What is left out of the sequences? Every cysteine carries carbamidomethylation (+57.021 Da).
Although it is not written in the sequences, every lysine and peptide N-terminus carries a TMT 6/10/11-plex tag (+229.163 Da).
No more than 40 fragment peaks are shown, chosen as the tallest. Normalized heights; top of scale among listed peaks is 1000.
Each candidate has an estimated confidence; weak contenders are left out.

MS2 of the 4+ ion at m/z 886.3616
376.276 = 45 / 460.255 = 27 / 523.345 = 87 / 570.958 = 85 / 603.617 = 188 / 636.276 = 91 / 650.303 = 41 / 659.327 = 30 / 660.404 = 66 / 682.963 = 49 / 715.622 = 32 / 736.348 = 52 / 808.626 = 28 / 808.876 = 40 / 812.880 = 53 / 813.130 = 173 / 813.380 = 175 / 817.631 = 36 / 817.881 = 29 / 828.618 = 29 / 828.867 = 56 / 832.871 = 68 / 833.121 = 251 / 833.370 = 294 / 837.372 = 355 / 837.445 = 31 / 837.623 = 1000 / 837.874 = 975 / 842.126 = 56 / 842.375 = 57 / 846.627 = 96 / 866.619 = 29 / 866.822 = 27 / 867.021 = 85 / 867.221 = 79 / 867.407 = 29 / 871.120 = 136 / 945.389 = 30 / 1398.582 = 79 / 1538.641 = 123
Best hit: NYNDMSTNNDGT(ph)PRS(ph)AAS(ph)EECVHFK (medium, 75%)
Peak identities:
376.276: y1
460.255: y5^2+
523.345: y2
636.276: y13^3+
659.327: y9-H3PO4^2+
660.404: y3
715.622: y15^3+
736.348: b4
945.389: b14^2+
1398.582: b10
1538.641: b12-H3PO4

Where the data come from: The specimen is from Plasmodium falciparum 3D7. Sample details: strain: 3D7 DiCre PP7-HA:loxP; material: schizonts (saponin-lysed parasite pellet); medium: RPMI 1640 with Albumax II in human erythrocytes; extract: SMOAC phosphopeptide enrichment, basic reversed-phase fractionation; tmt channels: vehicle (DMSO) vs rapamycin-induced PP7 disruption, 5 each; fraction: fraction 4. For digestion, trypsin was used. The instrument in this experiment was Orbitrap Eclipse; ions were fragmented by CID.